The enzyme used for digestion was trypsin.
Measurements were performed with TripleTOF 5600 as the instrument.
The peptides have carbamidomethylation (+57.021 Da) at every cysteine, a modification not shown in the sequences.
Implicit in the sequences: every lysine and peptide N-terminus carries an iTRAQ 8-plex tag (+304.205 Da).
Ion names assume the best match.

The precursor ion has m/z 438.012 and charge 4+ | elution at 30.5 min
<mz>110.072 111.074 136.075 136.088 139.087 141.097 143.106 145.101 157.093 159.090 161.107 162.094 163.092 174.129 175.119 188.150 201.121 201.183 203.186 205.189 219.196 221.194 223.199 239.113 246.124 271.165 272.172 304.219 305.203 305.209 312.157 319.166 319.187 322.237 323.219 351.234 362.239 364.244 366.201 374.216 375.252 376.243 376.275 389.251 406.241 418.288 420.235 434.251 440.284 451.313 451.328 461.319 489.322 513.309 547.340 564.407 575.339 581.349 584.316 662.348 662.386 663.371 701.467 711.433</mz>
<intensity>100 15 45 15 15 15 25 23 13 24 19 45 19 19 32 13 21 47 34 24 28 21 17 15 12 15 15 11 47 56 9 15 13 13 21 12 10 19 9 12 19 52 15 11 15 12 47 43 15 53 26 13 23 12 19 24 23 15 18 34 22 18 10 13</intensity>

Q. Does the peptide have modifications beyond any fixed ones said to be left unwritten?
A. No, there is none to report.

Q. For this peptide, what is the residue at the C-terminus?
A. It is lysine (K).

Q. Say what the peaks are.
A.
y1 451.313
y2 564.407
y3 701.467
y3(2+) 351.234
b1 434.251
b2 547.340
b8-18(2+) 584.316
imm H 110.072
imm H iso1 111.074

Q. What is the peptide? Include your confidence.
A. ELDLTATHLK
Estimated confidence: 0.98

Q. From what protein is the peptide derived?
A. LRRCT domain-containing protein (CD180, A0ABI8A885), residues 302 to 311.

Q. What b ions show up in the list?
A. b1 and b2.